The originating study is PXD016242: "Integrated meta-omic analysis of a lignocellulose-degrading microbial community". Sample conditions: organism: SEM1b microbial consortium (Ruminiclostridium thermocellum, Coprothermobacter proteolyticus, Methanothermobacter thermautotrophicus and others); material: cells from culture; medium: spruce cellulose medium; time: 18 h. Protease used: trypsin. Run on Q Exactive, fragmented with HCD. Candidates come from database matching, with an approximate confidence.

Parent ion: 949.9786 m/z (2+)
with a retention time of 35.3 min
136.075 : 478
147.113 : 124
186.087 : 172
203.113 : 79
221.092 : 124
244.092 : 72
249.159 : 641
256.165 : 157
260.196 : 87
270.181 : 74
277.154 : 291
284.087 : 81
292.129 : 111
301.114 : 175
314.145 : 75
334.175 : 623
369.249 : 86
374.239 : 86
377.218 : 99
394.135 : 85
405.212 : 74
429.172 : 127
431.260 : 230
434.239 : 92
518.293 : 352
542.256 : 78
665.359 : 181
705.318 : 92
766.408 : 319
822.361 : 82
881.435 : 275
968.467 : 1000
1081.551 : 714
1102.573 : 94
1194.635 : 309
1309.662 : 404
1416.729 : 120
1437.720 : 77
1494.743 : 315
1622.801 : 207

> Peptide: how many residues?
Residues: 18.

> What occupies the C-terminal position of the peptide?
Lysine (K).

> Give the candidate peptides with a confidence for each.
1. LYGAGQDLLSDTFSGNIK, near certain, 99%

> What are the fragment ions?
{"136.075": "imm. Y", "147.113": "y1", "186.087": "int. GQ", "221.092": "int. YG", "244.092": "int. QD", "249.159": "a2", "260.196": "y2", "277.154": "b2", "292.129": "int. YGA", "301.114": "int. GQD", "314.145": "int. GAGQ", "334.175": "b3", "374.239": "y3", "377.218": "a4", "405.212": "b4", "431.260": "y4", "518.293": "y5", "665.359": "y6", "705.318": "b7", "766.408": "y7", "881.435": "y8", "968.467": "y9", "1081.551": "y10", "1194.635": "y11", "1309.662": "y12", "1437.720": "y13", "1494.743": "y14", "1622.801": "y16"}
Likely interfering peptide: VGVIIGSGIGGIQTLEEQK/2 at m/z 949.53, with b3 256.165, b4 369.249, y10 1102.573, y14 1416.729